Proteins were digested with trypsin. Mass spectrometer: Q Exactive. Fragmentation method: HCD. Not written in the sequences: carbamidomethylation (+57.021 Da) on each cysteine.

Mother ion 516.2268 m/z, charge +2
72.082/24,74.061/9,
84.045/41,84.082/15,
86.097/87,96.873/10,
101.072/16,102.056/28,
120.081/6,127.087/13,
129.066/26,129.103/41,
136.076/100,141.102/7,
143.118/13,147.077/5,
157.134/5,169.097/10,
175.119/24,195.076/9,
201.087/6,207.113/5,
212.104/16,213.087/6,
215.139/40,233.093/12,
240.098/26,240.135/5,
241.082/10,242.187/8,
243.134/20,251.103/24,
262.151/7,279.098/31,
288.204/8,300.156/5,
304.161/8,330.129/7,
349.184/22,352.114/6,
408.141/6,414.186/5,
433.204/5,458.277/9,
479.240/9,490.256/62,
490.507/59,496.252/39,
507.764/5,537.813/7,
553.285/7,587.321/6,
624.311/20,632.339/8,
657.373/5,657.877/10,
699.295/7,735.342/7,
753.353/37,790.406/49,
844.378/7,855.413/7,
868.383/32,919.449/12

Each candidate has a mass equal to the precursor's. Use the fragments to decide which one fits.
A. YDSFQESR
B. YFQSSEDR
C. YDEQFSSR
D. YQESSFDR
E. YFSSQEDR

C; YDEQFSSR.

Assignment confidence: 99%
Matched peaks: imm. E-H2O (84.045); imm. Q (101.072); imm. E (102.056); imm. F (120.081); imm. Y (136.076); y1 (175.119); a2 (251.103); y2 (262.151); b2 (279.098); y3 (349.184); b3 (408.141); y4 (496.252); y5 (624.311); y6-H2O (735.342); y6 (753.353); y7 (868.383)